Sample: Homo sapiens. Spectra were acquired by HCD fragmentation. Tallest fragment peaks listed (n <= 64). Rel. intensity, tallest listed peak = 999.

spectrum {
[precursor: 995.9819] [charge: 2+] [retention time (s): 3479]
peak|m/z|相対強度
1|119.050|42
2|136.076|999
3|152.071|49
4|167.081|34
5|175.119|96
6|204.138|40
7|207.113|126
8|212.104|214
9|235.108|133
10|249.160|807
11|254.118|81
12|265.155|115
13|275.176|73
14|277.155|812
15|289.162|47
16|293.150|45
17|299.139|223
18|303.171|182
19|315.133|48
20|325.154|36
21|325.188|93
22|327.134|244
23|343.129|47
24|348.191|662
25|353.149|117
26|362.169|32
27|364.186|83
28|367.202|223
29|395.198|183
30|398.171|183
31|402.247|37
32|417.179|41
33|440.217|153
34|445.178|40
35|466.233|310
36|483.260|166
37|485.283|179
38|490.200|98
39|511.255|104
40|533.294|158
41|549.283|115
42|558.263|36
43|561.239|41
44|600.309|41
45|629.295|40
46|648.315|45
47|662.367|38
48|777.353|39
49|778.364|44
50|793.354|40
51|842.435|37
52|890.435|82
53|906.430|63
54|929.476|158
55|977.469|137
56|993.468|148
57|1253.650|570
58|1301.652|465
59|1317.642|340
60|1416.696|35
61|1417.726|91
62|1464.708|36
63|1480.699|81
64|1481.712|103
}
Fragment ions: imm. Y (136.076); b2 (277.155); a2 (249.160); b3 (348.191); y11-CH4SO (1253.650); y11 (1317.642); int YY (327.134); int YY-CO (299.139); int PN (212.104); int AYY (398.171); y4-CH4SO (485.283); a4 (483.260); y8 (993.468); int AY (235.108); int AY-CO (207.113); y4 (549.283); b4 (511.255); y12 M+1 (1481.712); int DM(+15.99)LN (490.200); y1 (175.119); int PNL (325.188); y12 (1480.699); y7 (906.430); y2 (289.162); y5-CH4SO (600.309); y6 (793.354); y3 (402.247); y7-CH4SO (842.435)
Putative peptide: YLAYYPNLSLEDM(+15.99)LNR (99%)
Monoisotopic mass: 1989.9506 Da; Share of listed intensity explained: 66%; Bond coverage: 11 of 15; Source protein: Ribokinase (RBKS, Q9H477); Protein positions: 278-293; Protein's organism: Homo sapiens; Precursor neutral mass: 1989.949 Da